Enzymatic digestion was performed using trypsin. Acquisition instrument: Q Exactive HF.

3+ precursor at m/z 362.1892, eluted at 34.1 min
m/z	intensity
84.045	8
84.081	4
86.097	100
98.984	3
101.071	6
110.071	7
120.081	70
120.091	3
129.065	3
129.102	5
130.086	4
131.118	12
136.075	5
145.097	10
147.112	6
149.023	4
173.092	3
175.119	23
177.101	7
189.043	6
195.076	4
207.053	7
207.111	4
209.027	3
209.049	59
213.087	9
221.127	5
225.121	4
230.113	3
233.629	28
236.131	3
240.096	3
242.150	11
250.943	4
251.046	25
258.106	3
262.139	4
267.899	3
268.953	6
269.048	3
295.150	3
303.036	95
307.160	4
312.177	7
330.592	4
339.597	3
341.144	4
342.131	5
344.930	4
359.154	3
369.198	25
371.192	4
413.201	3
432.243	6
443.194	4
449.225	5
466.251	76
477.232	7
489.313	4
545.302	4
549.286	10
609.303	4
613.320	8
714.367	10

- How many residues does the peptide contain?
  A total of 9 residues.

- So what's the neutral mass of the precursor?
  The value is 1083.546 Da, the product of (m/z − 1.00728) and 3.

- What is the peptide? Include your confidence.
  IQETFPGHR
Match confidence: confident, 99%
Not ruled out: -

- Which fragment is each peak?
  175.119 y1, 312.177 y2, 369.198 y3, 466.251 y4, 233.629 y4++, 613.320 y5, 307.160 y5++, 714.367 y6, 242.150 b2, 371.192 b3, 295.150 y2-NH3, 449.225 y4-NH3, 413.201 y7-H2O++, 477.232 y8-H2O++, 225.121 b2-NH3, 230.113 int(QE-CO), 240.096 int(QE-H2O), 258.106 int(QE), 341.144 int(QET-H2O), 359.154 int(QET), 84.045 imm E-H2O, 86.097 imm L/I, 101.071 imm Q, 110.071 imm H, 120.081 imm F

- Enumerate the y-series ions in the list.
  y1, y2, y3, y4, y5 and y6.

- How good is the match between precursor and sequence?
  Taking 362.1893 as the calculated m/z, the error equals -0.3 ppm.